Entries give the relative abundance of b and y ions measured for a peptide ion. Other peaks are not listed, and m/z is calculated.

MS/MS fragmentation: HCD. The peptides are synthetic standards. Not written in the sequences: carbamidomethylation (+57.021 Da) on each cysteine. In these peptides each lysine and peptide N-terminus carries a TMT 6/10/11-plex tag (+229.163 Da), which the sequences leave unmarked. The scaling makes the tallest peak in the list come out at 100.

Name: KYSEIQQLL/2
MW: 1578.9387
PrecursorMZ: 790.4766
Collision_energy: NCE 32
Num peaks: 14
132.102 3 y1
245.186 4 y2
373.245 2 y3
483.787 15 b4^2+
540.329 12 b5^2+
587.428 3 b1
604.358 46 b6^2+
668.387 100 b7^2+
724.929 33 b8^2+
750.491 1 b2
966.566 6 b4
1079.650 6 b5
1207.709 6 b6
1335.767 2 b7

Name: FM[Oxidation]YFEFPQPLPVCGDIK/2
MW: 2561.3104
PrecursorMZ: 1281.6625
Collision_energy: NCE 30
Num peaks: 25
376.276 27 y1
377.239 10 b1
489.360 55 y2
524.274 8 b2
604.387 4 y3
661.408 11 y4
687.337 10 b3
726.908 2 y11^2+
821.439 22 y5
834.406 14 b4
920.507 3 y6
963.448 41 b5
1017.560 100 y7
1110.517 76 b6
1130.644 5 y8
1207.570 3 b7
1227.697 69 y9
1335.628 30 b8
1452.808 96 y11
1545.765 24 b10
1599.877 24 y12
1728.919 8 y13
1741.886 4 b12
1875.988 3 y14
1901.917 2 b13

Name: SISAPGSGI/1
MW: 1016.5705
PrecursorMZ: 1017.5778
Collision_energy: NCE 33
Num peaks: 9
317.202 27 b1
430.230 36 y5
430.286 30 b2
501.267 5 y6
517.318 82 b3
588.355 100 b4
685.408 4 b5
742.430 5 b6
886.483 6 b8

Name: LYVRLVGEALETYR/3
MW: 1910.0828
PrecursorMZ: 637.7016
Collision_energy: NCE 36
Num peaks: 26
175.119 100 y1
338.182 14 y2
343.254 28 b1
381.247 47 b4^2+
437.789 4 b5^2+
439.230 52 y3
487.323 8 b6^2+
506.318 44 b2
515.834 3 b7^2+
568.273 19 y4
580.355 38 b8^2+
605.386 23 b3
615.874 43 b9^2+
653.859 4 y11^2+
672.416 42 b10^2+
681.357 24 y5
703.394 6 y12^2+
736.937 62 b11^2+
752.394 40 y6
784.925 16 y13^2+
787.461 23 b12^2+
868.993 11 b13^2+
881.436 9 y7
938.458 51 y8
1037.526 17 y9
1150.610 9 y10